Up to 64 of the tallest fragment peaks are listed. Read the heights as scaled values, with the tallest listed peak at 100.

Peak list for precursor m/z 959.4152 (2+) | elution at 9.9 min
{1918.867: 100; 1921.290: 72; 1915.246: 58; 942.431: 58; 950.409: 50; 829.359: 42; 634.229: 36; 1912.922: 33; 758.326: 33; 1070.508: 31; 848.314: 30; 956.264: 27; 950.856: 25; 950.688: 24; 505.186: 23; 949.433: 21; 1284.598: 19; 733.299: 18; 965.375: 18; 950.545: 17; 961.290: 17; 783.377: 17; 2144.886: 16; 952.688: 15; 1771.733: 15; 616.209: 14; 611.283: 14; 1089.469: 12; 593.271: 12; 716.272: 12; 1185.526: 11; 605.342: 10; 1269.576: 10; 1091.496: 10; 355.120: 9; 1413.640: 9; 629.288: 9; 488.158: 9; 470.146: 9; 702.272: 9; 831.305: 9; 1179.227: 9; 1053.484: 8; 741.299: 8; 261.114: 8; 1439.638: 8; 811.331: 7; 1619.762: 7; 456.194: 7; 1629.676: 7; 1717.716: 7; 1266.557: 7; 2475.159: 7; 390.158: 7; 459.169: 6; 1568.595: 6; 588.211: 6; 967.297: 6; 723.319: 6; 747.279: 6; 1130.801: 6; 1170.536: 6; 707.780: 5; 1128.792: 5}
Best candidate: EEQNKEALQDVEDENQ (0.99)
Elemental formula: C76H120N22O36 | Calculated monoisotopic mass: 1916.8236 Da | Precursor mass error: -4.0 ppm | Bonds covered: 11 of 15 | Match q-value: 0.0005 | Protein: 14-3-3 protein epsilon (Ywhae, P62259) | Residues: 240-255 | Species: Mus musculus | Residues the ladder does not order: E1-K5
Fragment ions:
y2	261.11
y3	390.16
y4	505.19
y5	634.23
y6	733.30
y7	848.31
y9	1089.47
b5	629.29
b6	758.33
b7	829.36
b8	942.43
b9	1070.51
b10	1185.53
b10++	593.27
b11	1284.60
b12	1413.64
b15	1771.73
y4-NH3	488.16
y5-H2O	616.21
y6-NH3	716.27
y7-NH3	831.31
b5-H2O	611.28
b6-NH3	741.30
b9-NH3	1053.48
precursor-H2O++	950.41
internal-DVED	459.17

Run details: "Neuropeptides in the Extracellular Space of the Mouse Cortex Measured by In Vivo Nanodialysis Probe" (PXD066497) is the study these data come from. Sample from Mus musculus. Proteolytic digestion was not part of the sample preparation. These spectra were measured on timsTOF Pro.